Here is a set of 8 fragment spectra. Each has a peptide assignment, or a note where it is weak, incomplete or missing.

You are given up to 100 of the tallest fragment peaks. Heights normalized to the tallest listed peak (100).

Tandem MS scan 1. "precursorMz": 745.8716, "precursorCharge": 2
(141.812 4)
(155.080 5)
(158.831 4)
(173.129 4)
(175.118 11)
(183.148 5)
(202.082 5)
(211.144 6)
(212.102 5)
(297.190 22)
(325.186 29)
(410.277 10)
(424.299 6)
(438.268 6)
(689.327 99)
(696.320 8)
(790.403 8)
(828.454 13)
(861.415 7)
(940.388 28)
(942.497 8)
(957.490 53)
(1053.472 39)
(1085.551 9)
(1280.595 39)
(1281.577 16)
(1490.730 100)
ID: IPGGIIEDSC[Cysteinyl]VLR
Probability correct: 0.85
Cleavages seen: 7 of 12 | Organism: Homo sapiens
Fragment annotation: 1490.730 -> precursor; 689.327 -> y12++; 1053.472 -> y8; 1280.595 -> y11; 325.186 -> b4; 940.388 -> y7; 297.190 -> a4; 175.118 -> y1; 410.277 -> a5; 696.320 -> y5; 438.268 -> b5; 211.144 -> b2; 212.102 -> internal PGG; 183.148 -> a2; 155.080 -> internal PG

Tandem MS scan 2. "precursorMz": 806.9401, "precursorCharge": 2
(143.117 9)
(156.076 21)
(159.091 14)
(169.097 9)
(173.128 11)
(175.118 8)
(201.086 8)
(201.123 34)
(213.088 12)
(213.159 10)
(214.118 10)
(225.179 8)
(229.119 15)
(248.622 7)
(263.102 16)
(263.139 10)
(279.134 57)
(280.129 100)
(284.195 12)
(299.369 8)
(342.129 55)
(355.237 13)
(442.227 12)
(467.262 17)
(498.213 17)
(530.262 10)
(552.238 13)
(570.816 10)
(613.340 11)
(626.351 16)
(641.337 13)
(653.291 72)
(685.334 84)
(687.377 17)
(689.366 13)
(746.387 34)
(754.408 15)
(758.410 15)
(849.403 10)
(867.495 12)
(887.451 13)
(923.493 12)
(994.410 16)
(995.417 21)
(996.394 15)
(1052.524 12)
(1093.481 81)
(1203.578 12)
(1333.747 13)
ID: GLIAEAAQLGPVGGVFN
Probability correct: 0.90
Cleavages seen: 7 of 16 | Organism: Homo sapiens | Peptide ends: one end was not made by the enzyme
Fragment annotation: 280.129 -> y2; 746.387 -> y8; 626.351 -> b7; 263.102 -> y2-NH3; 754.408 -> b8; 1333.747 -> b15; 689.366 -> y7; 355.237 -> b4; 284.195 -> b3; 867.495 -> b9; 214.118 -> internal VGG; 143.117 -> a2

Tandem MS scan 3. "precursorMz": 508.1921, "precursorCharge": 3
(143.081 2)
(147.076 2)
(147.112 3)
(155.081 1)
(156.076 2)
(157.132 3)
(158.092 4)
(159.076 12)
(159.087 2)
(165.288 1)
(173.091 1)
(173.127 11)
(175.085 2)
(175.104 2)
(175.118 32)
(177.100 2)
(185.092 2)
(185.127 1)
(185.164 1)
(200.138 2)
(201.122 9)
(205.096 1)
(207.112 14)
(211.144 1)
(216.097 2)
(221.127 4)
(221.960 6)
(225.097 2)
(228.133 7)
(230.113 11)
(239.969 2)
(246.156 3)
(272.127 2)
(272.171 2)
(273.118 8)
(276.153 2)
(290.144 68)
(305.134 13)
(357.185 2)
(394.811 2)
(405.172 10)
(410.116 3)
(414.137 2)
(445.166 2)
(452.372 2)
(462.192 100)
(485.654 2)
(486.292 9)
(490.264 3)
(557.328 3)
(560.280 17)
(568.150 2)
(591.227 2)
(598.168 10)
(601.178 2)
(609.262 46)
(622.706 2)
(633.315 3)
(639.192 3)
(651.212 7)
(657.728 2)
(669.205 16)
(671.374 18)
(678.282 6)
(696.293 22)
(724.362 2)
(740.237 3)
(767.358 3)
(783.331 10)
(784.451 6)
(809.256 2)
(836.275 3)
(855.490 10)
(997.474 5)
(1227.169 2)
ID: LSSQEAASSFGDDR with an iron(III) ion in place of three protons (+52.911 Da) (unlocalised)
Probability correct: 0.90
Organism: Homo sapiens
Fragment annotation: 462.192 -> y4; 290.144 -> y2; 609.262 -> y5; 175.118 -> y1; 696.293 -> y6; 669.205 -> b6; 305.134 -> y5++; 159.076 -> internal AS; 230.113 -> internal AAS; 173.127 -> a2; 598.168 -> b5; 783.331 -> y7; 405.172 -> y3; 201.122 -> b2; 273.118 -> y2-NH3; 678.282 -> y6-H2O; 158.092 -> y1-NH3; 740.237 -> b7; 809.256 -> b8-H2O; 445.166 -> y4-NH3; 143.081 -> internal AA; 177.100 -> internal FG-CO; 216.097 -> internal SQ; 205.096 -> internal FG

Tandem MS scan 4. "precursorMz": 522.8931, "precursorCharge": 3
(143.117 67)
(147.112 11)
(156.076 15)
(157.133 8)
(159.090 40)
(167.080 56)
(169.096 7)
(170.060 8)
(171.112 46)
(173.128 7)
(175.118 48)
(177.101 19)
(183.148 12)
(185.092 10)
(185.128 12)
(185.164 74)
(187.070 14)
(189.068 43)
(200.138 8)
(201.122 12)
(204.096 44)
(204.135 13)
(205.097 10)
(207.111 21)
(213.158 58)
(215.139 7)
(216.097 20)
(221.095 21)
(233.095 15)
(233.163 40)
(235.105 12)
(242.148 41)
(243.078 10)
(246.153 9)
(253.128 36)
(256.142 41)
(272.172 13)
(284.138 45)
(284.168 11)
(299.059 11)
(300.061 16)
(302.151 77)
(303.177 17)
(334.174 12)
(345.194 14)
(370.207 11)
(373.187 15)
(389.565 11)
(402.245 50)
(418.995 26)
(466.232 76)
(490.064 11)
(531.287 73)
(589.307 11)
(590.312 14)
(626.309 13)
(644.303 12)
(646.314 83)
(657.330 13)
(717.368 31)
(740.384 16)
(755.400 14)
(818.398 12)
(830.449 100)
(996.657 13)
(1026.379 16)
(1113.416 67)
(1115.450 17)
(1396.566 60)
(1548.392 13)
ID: GLPWSC[Cysteinyl]SADEVQR
Probability correct: 0.80
Fragment annotation: 646.314 -> y5; 531.287 -> y4; 1113.416 -> y9; 143.117 -> a2; 1396.566 -> y11; 402.245 -> y3; 175.118 -> y1; 171.112 -> b2; 159.090 -> imm. W; 303.177 -> y2

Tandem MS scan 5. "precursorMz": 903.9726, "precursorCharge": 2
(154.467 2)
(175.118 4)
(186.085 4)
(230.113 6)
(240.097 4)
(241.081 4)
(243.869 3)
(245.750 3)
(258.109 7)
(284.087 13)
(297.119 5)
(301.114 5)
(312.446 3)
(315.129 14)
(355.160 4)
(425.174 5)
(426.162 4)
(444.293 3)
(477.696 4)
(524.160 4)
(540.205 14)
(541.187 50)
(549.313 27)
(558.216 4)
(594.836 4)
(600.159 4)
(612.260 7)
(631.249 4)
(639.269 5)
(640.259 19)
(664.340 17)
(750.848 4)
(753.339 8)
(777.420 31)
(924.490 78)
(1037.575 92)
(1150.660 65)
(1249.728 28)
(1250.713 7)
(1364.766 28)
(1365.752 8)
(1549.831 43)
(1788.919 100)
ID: QEGQDVLLFIDNIFR
Probability correct: 0.99
Cleavages seen: 11 of 14 | Organism: Homo sapiens | Peptide ends: one end was not made by the enzyme
Fragment annotation: 1037.575 -> y8; 924.490 -> y7; 1150.660 -> y9; 541.187 -> b5-NH3; 1549.831 -> y13; 777.420 -> y6; 1364.766 -> y11; 1249.728 -> y10; 549.313 -> y4; 640.259 -> b6-NH3; 664.340 -> y5; 540.205 -> b5-H2O; 315.129 -> b3; 753.339 -> b7-NH3; 258.109 -> b2; 230.113 -> a2; 425.174 -> b4-H2O; 301.114 -> internal GQD; 639.269 -> b6-H2O; 297.119 -> b3-H2O; 175.118 -> y1; 240.097 -> b2-H2O; 426.162 -> b4-NH3; 186.085 -> internal GQ; 241.081 -> b2-NH3; 558.216 -> b5

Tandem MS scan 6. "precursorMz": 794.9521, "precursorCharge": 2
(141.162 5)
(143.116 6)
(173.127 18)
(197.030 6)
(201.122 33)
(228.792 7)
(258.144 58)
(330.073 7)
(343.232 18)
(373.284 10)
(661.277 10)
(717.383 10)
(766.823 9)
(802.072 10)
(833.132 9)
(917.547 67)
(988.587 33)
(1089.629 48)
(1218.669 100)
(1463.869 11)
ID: SLGIETAGGVMTVLIK
Probability correct: 0.90
Cleavages seen: 7 of 15 | Organism: Homo sapiens | Peptide ends: one end was not made by the enzyme
Fragment annotation: 1218.669 -> y12; 917.547 -> y9; 258.144 -> b3; 1089.629 -> y11; 201.122 -> b2; 988.587 -> y10; 173.127 -> a2; 373.284 -> y3

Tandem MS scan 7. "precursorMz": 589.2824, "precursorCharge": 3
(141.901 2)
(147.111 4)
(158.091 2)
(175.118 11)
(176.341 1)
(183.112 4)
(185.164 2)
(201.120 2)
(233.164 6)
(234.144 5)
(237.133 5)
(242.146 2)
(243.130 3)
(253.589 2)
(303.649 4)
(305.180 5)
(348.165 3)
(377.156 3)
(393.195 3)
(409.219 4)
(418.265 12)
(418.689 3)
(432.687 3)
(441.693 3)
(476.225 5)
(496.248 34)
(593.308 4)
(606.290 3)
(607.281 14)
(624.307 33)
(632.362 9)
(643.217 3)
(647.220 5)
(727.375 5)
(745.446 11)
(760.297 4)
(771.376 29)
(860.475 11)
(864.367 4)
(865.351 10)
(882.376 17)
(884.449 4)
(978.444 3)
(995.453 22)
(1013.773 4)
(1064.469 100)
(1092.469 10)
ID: QQHVMEELFQSSFR
Probability correct: 0.90
Cleavages seen: 6 of 13 | Organism: Homo sapiens | Peptide ends: one end was not made by the enzyme
Fragment annotation: 496.248 -> y4; 624.307 -> y5; 771.376 -> y6; 995.453 -> b8; 882.376 -> b7; 607.281 -> y5-NH3; 175.118 -> y1; 865.351 -> b7-NH3; 476.225 -> b4-NH3; 237.133 -> internal HV; 864.367 -> b7-H2O; 303.649 -> y5-H2O++; 409.219 -> y3; 884.449 -> y7; 978.444 -> b8-NH3; 377.156 -> b3-NH3; 432.687 -> b7-H2O++; 606.290 -> b5-H2O; 243.130 -> internal EL; 441.693 -> b7++; 158.091 -> y1-NH3

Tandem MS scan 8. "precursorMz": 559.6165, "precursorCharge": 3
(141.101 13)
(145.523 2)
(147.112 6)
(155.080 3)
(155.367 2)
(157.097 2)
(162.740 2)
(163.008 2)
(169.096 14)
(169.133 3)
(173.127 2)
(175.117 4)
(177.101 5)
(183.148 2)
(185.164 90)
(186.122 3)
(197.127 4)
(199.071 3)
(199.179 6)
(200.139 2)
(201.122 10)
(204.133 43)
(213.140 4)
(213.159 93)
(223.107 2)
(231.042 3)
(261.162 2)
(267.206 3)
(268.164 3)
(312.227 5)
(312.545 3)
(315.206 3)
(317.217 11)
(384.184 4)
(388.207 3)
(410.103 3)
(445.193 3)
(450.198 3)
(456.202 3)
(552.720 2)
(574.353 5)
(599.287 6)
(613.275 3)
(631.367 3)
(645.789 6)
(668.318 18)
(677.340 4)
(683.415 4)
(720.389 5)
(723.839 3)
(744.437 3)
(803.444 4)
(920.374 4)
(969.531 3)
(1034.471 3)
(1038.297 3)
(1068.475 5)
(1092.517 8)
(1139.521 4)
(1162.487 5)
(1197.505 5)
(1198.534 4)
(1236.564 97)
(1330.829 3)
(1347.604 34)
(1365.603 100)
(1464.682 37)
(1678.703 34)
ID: LVVPASQC[Glutathione]GSLIGK
Probability correct: 0.85
Cleavages seen: 6 of 13
Fragment annotation: 1365.603 -> y11; 213.159 -> b2; 185.164 -> a2; 204.133 -> y2; 1464.682 -> y12; 1347.604 -> y11-H2O; 169.096 -> internal PA; 141.101 -> internal PA-CO; 317.217 -> y3; 201.122 -> internal SL; 147.112 -> y1; 312.227 -> b3; 574.353 -> y6; 197.127 -> internal VP; 384.184 -> internal PASQ; 723.839 -> y12-H2O++; 186.122 -> y2-H2O; 169.133 -> internal VP-CO; 268.164 -> internal VPA; 173.127 -> internal SL-CO

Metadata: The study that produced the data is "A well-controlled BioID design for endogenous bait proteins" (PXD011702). Sample origin: Homo sapiens. The proteins were cleaved with trypsin. MS used: Q Exactive. The software merged each recognised isotope cluster into one peak at charge 1.